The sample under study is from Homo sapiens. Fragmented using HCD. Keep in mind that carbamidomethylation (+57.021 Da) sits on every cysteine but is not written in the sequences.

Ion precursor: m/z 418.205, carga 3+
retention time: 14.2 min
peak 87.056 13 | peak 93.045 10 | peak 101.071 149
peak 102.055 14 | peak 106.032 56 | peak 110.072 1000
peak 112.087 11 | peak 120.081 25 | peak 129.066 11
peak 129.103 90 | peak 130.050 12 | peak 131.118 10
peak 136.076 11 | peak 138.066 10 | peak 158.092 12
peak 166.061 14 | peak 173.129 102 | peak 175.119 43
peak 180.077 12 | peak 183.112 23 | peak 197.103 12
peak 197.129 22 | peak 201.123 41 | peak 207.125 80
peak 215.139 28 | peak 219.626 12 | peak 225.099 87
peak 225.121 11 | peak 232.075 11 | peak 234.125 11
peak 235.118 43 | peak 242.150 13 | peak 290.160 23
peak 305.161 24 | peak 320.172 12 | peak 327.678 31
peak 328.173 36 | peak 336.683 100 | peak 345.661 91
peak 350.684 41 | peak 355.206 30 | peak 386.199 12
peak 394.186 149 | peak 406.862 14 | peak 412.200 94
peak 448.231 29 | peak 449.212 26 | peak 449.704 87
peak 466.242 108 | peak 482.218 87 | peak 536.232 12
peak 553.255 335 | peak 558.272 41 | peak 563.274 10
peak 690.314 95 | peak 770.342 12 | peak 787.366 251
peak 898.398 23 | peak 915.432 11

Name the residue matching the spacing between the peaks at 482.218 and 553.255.
The residue matching the gap of 71.037 is alanine (A), residue mass 71.037.

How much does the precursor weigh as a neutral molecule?
Mass (neutral) 1251.593 Da, computed as (m/z − 1.00728) × 3.

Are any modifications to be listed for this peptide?
No, nothing to report.

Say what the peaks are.
175.119 (y(1)), 482.218 (y(3)), 553.255 (y(4)), 690.314 (y(5)), 345.661 (y(5)++), 787.366 (y(6)), 394.186 (y(6)++), 915.432 (y(7)), 558.272 (y(9)++), 225.099 (b(2)), 466.242 (b(4)), 350.684 (b(6)++), 386.199 (b(7)++), 158.092 (y(1)-NH3), 305.161 (y(2)-NH3), 536.232 (y(4)-NH3), 770.342 (y(6)-NH3), 898.398 (y(7)-NH3), 449.704 (y(7)-NH3++), 320.172 (b(3)-H2O), 448.231 (b(4)-H2O), 449.212 (b(4)-NH3), 197.103 (a(2)), 412.200 (p-H2O+++), 173.129 (int(SL-CO)), 183.112 (int(SL-H2O)), 201.123 (int(SL)), 207.125 (int(PH-CO)), 232.075 (int(AC)), 235.118 (int(PH)), 242.150 (int(LQ)), 101.071 (imm Q), 110.072 (imm H), 112.087 (imm R-NH3), 120.081 (imm F)

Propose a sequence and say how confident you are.
1. HSLQPHACFR: confident, 99%